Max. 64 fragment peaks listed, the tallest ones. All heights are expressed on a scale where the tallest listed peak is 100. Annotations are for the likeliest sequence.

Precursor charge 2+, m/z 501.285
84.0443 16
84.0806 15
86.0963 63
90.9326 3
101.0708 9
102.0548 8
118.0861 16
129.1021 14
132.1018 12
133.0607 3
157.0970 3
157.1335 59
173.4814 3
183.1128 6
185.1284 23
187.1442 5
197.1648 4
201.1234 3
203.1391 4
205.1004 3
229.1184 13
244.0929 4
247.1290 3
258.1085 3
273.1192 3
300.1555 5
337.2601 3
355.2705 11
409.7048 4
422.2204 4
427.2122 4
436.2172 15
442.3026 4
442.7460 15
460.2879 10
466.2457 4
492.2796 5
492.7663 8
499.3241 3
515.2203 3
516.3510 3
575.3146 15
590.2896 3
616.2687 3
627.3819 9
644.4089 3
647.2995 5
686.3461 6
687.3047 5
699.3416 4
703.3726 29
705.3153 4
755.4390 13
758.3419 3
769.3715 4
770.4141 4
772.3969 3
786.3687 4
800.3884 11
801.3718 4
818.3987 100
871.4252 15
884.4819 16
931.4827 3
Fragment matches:
84.0443  imm. E-H2O
84.0806  imm. K-NH3
86.0963  imm. L/I
101.0708  imm. Q
102.0548  imm. E
118.0861  y1
229.1184  y2-H2O
247.1290  y2
273.1192  SGQ internal
337.2601  b3-H2O
355.2705  b3
442.3026  b4
442.7460  b8 2+
492.2796  parent-H2O 2+
492.7663  parent-NH3 2+
499.3241  b5
627.3819  b6
647.2995  y6
755.4390  b7
884.4819  b8
Proposed sequence: KLLSGQQEV (confidence 0.99)
PTMs: none; Elemental formula: C43H76N12O15; Calculated monoisotopic mass: 1000.5553 Da; Intensity explained: 36%; Bonds covered: 6 of 8; Order taken from the database: K1-L3
Another precursor seems to contribute: ALDQDRTAL/2 at m/z 501.77, with y1 132.1018, b2 185.1284, y2 203.1391, b3 300.1555, y4 460.2879, y5 575.3146, b6 699.3416, y6 703.3726, b7 800.3884, y7 818.3987, b8 871.4252, y8 931.4827

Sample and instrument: The sample was prepared from Homo sapiens. Experimental condition: run type: fraction series; strain: SK-N-MC expressing HLA-A*02:01; material: cells; health: Ewing sarcoma; treatment: interferon gamma; dose: 100 IU/mL; time: 24 h; extract: HLA class I peptides (bb7.2 immunoprecipitation); fraction: 3. These are peptides measured without any protease digest. Note that the data were acquired on Orbitrap Fusion with HCD fragmentation.